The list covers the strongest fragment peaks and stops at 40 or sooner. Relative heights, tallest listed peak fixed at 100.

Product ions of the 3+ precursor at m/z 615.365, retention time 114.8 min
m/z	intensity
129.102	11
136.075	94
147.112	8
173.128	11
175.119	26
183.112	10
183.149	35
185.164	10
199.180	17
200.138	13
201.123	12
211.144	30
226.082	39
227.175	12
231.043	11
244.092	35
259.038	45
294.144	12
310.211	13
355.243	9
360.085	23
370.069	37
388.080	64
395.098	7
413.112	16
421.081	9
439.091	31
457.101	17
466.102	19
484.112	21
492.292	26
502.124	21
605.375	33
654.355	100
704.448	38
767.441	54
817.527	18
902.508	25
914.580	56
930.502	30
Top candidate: RVVPSDLYPLVLGFLR [0.99]
Formula: C88H142N22O21
Monoisotopic mass: 1843.0720 Da
Matched intensity: 54%
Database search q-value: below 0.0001
Protein match: Nucleolar and coiled-body phosphoprotein 1 (NOLC1, Q14978)
Fragment assignments: 654.355 b6, 136.075 imm Y, 914.580 y8, 767.441 b7, 704.448 y6, 183.149 internal-PL-28, 605.375 y5, 211.144 internal-PL, 930.502 b8, 492.292 y4, 175.119 y1, 902.508 a8, 817.527 y7, 310.211 internal-PLV, 355.243 b3

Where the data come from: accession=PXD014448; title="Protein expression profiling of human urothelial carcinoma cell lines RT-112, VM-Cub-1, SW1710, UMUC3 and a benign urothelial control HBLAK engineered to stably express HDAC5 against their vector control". The sample originates from Homo sapiens. The study examines how stable lentiviral overexpression of HDAC5 changes the proteome of four urothelial carcinoma cell lines (RT112, VM-Cub-1, SW1710, UM-UC-3), each compared with its vector-only control. A benign immortalized urothelial cell line (HBLAK) with vector only was included as a non-cancerous reference. Sample details: strain: UM-UC-3; material: cultured cells; genotype: empty vector control; health: urothelial carcinoma; medium: DMEM GlutaMAX with 10% fetal calf serum. Digestion was done with trypsin. How were the spectra acquired? On Q Exactive, using HCD.